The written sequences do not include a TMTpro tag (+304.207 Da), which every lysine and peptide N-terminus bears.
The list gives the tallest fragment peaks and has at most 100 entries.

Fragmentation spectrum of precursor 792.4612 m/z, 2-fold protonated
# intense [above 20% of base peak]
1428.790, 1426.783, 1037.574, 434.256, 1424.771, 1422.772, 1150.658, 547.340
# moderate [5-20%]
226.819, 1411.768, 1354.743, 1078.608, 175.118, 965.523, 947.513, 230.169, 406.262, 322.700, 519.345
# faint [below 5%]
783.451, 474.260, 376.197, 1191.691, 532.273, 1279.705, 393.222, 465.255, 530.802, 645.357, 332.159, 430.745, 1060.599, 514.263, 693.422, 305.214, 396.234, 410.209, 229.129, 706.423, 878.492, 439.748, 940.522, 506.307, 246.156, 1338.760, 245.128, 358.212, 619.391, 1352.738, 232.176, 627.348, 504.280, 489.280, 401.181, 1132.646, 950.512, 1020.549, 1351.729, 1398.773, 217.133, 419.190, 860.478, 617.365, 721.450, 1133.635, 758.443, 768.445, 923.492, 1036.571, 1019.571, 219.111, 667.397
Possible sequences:
1. ELPFSSLIFAR (0.99)
Mods: only the fixed ones | Chemical formula: C69[13C]7H119N15[15N]2O19 | Theoretical neutral mass: 1582.9044 Da | Backbone bonds with an ion: 9 of 10 | Residues whose order the peaks leave open: F4-S5
Ions assigned: 175.118: y1 | 229.129: y2-NH3 | 246.156: y2 | 305.214: tag ion | 332.159: internal PFS | 358.212: internal LPF | 376.197: y3-NH3 | 393.222: y3 | 406.262: a1 | 419.190: internal PFSS | 434.256: b1 | 489.280: y4-NH3 | 506.307: y4 | 519.345: a2 | 532.273: internal PFSSL | 547.340: b2 | 619.391: y5 | 645.357: internal PFSSLI | 706.423: y6 | 783.451: p-H2O 2+ | 860.478: b5-H2O | 878.492: b5 | 923.492: y8-NH3 | 940.522: y8 | 947.513: b6-H2O | 965.523: b6 | 1019.571: y9-H2O | 1020.549: y9-NH3 | 1037.574: y9 | 1060.599: b7-H2O | 1078.608: b7 | 1132.646: y10-H2O | 1133.635: y10-NH3 | 1150.658: y10 | 1191.691: b8 | 1338.760: b9

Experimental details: Protein cleavage by trypsin. The data come from Orbitrap Fusion Lumos.